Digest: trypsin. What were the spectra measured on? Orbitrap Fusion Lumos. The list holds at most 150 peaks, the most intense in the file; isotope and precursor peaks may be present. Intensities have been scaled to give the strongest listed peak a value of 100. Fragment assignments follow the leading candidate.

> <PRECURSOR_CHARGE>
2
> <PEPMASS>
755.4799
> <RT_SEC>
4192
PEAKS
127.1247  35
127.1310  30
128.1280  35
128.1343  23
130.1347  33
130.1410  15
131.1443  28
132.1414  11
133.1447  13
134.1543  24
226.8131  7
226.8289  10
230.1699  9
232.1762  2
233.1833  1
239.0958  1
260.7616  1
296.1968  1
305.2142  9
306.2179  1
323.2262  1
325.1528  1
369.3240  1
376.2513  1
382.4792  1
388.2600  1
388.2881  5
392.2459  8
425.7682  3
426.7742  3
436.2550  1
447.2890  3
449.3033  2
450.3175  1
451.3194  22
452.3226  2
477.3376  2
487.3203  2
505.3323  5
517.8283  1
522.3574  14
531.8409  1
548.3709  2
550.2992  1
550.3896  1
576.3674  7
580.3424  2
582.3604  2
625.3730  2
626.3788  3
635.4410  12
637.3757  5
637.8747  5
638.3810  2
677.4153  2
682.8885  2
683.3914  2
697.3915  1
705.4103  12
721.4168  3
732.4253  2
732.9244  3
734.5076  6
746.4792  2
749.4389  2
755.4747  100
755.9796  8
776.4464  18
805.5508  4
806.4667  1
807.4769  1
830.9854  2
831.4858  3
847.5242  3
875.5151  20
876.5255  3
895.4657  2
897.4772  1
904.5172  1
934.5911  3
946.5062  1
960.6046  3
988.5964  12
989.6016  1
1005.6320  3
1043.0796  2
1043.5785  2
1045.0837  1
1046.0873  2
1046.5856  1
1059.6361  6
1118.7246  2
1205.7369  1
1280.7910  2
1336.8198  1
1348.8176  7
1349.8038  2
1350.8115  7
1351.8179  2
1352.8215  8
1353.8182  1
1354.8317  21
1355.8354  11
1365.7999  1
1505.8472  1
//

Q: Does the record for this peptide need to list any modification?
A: Yes, the peptide is modified: a TMTpro tag on the N-terminus and a TMTpro tag on K9.

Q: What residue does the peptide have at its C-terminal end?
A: K = lysine.

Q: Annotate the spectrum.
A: 127.12 = reporter ion | 127.13 = reporter ion | 128.13 = reporter ion | 128.13 = reporter ion | 130.13 = reporter ion | 130.14 = reporter ion | 131.14 = reporter ion | 132.14 = reporter ion | 133.14 = reporter ion | 134.15 = reporter ion | 305.21 = intact tag | 306.22 = intact tag M+1 | 392.25 = b1 | 451.32 = y1 | 452.32 = y1 M+1 | 477.34 = a2 | 487.32 = b2-H2O | 505.33 = b2 | 522.36 = y2 | 548.37 = a3 | 576.37 = b3 | 635.44 = y3 | 677.42 = a4 | 705.41 = b4 | 734.51 = y4 | 746.48 = parent-H2O++ | 755.47 = parent++ | 755.98 = parent++ M+1 | 776.45 = b5 | 805.55 = y5 | 847.52 = a6 | 875.52 = b6 | 876.53 = b6 M+1 | 934.59 = y6 | 960.60 = a7 | 988.60 = b7 | 989.60 = b7 M+1 | 1005.63 = y7 | 1059.64 = b8

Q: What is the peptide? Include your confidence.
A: [+304.2071]-SLAEAVIAK[+304.2071]
Certainty: very high

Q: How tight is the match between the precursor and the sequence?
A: The calculated m/z equals 755.4784; accordingly, the error equals +1.9 ppm.

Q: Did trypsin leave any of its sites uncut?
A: Zero.